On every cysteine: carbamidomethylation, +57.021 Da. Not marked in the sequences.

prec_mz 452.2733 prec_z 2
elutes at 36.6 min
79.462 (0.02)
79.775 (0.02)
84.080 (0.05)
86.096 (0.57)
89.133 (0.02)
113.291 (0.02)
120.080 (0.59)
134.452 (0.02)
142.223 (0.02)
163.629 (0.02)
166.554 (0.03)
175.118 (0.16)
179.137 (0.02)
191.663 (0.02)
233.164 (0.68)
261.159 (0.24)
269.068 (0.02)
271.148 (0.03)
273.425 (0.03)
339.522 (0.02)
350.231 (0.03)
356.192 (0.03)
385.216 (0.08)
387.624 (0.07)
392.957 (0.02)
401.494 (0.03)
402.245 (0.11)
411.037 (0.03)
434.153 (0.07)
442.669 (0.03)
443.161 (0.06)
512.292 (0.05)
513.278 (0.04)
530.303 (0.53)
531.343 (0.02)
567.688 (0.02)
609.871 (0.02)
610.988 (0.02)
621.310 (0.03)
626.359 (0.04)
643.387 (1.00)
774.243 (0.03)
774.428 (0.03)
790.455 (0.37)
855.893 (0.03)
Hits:
1) LFIQNLR (prob. 0.99)
Modified residues: none | Calculated mass: 902.5338 Da | Intensity explained: 83% | Measured neutral mass: 902.532 Da
Assigned peaks:
L/I immonium 86.10
F immonium 120.08
y1 175.12
a2 233.16
b2 261.16
int. IQN 356.19
y3-NH3 385.22
y3 402.25
y4-H2O 512.29
y4-NH3 513.28
y4 530.30
y5-NH3 626.36
y5 643.39
y6 790.46

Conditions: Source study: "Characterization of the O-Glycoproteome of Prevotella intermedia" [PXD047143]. The material is from Prevotella intermedia ATCC 25611 = DSM 20706. The peptides result from digestion with trypsin. The spectra were recorded on Orbitrap Fusion Lumos.